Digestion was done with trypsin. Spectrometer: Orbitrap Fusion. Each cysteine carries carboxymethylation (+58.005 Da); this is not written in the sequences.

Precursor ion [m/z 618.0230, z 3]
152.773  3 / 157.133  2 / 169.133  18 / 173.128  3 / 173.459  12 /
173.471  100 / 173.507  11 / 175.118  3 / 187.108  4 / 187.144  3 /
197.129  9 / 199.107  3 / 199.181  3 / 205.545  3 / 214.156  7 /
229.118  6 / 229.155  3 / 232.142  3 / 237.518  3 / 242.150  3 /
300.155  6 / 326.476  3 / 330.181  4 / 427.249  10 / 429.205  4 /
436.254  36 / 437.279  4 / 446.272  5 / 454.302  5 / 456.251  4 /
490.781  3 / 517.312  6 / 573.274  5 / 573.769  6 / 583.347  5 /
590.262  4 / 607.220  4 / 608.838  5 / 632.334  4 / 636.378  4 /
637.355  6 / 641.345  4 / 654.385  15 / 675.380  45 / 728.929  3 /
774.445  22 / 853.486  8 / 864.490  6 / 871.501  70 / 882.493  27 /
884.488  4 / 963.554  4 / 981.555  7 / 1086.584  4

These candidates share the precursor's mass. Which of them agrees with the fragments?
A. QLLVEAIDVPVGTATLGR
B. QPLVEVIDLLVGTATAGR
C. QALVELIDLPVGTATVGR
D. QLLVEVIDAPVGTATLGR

A: QLLVEAIDVPVGTATLGR. Match counts for b and y ions: 14 for A, 2 for B, 4 for C and 12 for D.

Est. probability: 99%
Annotation: 175.12 y_1, 232.14 y_2, 446.27 y_4, 517.31 y_5, 675.38 y_7, 774.45 y_8, 871.50 y_9, 436.25 y_9²⁺, 242.15 b_2, 454.30 b_4, 583.35 b_5, 654.39 b_6, 882.49 b_8, 981.56 b_9, 853.49 y_9-H2O, 427.25 y_9-H2O²⁺, 437.28 b_4-NH3, 636.38 b_6-H2O, 637.36 b_6-NH3, 864.49 b_8-H2O, 963.55 b_9-H2O, 214.16 a_2, 169.13 int. VP-CO, 197.13 int. VP, 229.12 int. VE, 300.16 int. VEA